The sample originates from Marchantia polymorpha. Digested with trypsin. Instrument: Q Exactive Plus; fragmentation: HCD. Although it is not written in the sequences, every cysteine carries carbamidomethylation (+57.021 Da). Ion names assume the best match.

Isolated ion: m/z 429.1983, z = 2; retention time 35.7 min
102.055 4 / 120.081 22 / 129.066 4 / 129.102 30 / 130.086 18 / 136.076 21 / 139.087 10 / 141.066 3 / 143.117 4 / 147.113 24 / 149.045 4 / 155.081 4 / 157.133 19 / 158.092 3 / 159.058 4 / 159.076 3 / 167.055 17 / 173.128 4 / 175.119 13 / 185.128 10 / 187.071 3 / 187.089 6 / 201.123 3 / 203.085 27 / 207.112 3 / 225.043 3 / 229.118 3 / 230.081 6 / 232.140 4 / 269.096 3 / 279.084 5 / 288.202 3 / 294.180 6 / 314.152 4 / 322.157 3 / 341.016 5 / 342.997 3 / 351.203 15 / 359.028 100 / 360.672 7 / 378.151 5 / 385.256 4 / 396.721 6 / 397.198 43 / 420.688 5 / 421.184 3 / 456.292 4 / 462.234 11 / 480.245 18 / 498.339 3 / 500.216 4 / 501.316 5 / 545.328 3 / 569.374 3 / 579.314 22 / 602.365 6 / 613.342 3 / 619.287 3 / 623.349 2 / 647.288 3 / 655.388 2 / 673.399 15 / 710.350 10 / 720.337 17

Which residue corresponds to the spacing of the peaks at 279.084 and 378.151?
Subtraction gives 99.067, which matches the residue mass of valine (V) (99.068).

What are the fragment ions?
102.055: imm. E
120.081: imm. F
129.102: y1-H2O
130.086: y1-NH3
147.113: y1
279.084: b2
294.180: y2
314.152: b3-CH4SO
351.203: y3
378.151: b3
397.198: precursor-CH4SO^2
420.688: precursor-NH3^2
462.234: y4-H2O
480.245: y4
500.216: b5-CH4SO
579.314: y5
647.288: b6-CH4SO
710.350: y6

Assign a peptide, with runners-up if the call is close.
M[+15.9949]MVEGFK
Posterior probability: 95%

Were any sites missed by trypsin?
No site was missed.

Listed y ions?
y1, y2, y3, y4, y5 and y6.

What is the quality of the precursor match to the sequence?
Error in ppm: -0.3 (calculated m/z 429.1984).